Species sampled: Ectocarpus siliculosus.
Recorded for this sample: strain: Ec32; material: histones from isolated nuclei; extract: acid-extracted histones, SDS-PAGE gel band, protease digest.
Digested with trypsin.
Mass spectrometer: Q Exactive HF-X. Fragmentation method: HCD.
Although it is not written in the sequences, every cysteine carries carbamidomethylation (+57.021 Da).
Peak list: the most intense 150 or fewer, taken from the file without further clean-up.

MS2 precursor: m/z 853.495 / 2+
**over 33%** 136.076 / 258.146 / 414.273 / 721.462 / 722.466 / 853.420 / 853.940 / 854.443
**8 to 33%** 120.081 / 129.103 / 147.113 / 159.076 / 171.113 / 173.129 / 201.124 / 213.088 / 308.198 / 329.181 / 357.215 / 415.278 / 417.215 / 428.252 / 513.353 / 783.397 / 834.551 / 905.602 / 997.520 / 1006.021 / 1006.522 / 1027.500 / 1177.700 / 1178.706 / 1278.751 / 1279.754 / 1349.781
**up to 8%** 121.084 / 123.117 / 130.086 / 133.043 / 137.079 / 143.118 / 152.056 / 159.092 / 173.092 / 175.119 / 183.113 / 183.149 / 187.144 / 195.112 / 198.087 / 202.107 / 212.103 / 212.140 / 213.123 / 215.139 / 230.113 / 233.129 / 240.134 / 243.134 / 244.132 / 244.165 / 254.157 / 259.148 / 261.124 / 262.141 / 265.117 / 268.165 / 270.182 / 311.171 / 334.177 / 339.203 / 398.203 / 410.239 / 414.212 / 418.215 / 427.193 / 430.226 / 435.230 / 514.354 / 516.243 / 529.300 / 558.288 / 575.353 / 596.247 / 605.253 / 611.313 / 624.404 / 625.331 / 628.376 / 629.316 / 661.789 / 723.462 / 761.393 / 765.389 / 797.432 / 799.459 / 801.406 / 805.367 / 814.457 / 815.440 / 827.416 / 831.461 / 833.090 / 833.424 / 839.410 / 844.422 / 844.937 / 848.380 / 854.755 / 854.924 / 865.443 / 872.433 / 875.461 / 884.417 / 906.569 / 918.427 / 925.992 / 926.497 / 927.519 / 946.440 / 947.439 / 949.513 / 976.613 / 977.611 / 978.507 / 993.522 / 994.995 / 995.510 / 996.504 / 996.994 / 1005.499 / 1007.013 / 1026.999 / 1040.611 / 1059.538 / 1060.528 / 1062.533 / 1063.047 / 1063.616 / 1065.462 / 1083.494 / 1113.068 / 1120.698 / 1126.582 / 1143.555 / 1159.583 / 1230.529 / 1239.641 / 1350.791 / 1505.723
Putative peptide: SAVVATGGSAALPPIPGLK
Probability: 99%
Matched intensity: 39%
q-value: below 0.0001
Protein: Mercuric reductase A (Esi_0098_0083, D7G9I3)
Location: 51-69
Protein's organism: Ectocarpus siliculosus
Matched peaks:
y1-H2O 129.103
y1-NH3 130.086
y1 147.113
b2 159.076
internal-ATG-H2O 212.103
internal-ATG 230.113
b3-H2O 240.134
b3 258.146
b3 M+1 259.148
internal-IPG 268.165
internal-AVV 270.182
internal-LPP 308.198
internal-VATG 329.181
b4-H2O 339.203
b4 357.215
b5-H2O 410.239
y4 414.273
y4 M+1 415.278
b5 428.252
b6 529.300
internal-PPIPGL 575.353
y6 624.404
b8-H2O 625.331
y7 721.462
y7 M+1 722.466
b10-H2O 783.397
b10 801.406
y8 834.551
y10 976.613
y10 M+1 977.611
y13 1177.700
y13 M+1 1178.706
y14 1278.751
y14 M+1 1279.754
y15 1349.781
y15 M+1 1350.791